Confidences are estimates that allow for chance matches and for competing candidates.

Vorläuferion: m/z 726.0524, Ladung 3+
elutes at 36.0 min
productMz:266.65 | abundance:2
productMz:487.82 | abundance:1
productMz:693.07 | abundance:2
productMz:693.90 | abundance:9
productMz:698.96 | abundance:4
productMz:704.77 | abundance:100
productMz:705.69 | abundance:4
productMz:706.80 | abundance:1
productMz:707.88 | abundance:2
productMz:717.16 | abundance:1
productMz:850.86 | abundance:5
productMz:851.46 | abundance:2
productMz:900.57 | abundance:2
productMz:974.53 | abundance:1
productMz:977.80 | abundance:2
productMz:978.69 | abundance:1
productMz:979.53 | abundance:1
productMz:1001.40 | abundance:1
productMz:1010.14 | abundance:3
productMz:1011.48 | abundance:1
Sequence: [+229.1629]-M[+15.9949]VPSAAASQNPESEK[+229.1629]R, 90%
Modifications: a TMT 6/10/11-plex tag on the N-terminus, oxidation on M1 and a TMT 6/10/11-plex tag on K15; Elemental formula: C85[13C]8H156N24[15N]2O31S; Monoisotopic mass: 2175.1360 Da; Matched intensity: 5%; Bonds covered: 2 of 15; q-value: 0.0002; Protein: Serine protease FAM111A (FAM111A, Q96PZ2); Location: 272-287; Organism: Homo sapiens; Neutral mass: 2175.135 Da; Order taken from the database: P3-R16
Fragment ions:
- 850.86: y14(2+)
- 900.57: y15(2+)

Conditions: The sample under study is from Homo sapiens. Conditions of this sample: fraction: 17. Peptides were generated by digestion with trypsin. Fragmentation was carried out by CID, with Orbitrap Fusion Lumos as the instrument. Fragment m/z values are accurate only to about 0.5.